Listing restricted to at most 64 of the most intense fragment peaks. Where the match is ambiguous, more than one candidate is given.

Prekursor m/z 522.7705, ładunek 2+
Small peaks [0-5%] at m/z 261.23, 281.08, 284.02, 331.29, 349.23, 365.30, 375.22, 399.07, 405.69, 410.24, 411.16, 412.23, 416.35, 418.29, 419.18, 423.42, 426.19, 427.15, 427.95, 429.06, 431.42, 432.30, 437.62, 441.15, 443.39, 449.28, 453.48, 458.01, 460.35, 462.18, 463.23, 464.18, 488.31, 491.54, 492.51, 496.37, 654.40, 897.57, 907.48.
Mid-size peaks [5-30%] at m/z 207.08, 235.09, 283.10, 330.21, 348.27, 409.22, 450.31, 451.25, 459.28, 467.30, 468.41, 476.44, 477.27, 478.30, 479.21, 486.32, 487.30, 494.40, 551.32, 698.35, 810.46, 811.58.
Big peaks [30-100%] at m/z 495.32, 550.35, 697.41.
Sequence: FSLFPMFR
ID confidence: 99%
Competing matches: none
Modifications: none
Molecular formula: C52H73N11O10S
Intensity explained: 62%
Bond coverage: 4 of 7
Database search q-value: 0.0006
Precursor neutral mass: 1043.526 Da
Order not shown by the fragments: P5-R8
Matched peaks: 550.35 -> y4 | 697.41 -> y5 | 810.46 -> y6 | 897.57 -> y7 | 235.09 -> b2 | 348.27 -> b3 | 495.32 -> b4 | 330.21 -> b3-H2O | 477.27 -> b4-H2O | 207.08 -> a2 | 467.30 -> a4 | 496.37 -> b4 M+1 | 551.32 -> y4 M+1 | 698.35 -> y5 M+1 | 811.58 -> y6 M+1

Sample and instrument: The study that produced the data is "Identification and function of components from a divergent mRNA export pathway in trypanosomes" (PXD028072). Sample origin: Trypanosoma cruzi Dm28c. Recorded for this sample: strain: Dm28c; genotype: wild type. The enzyme used for digestion was trypsin. The peptides were measured on LTQ Orbitrap XL ETD. Fragments were measured at unit resolution, so match them within 0.5 m/z.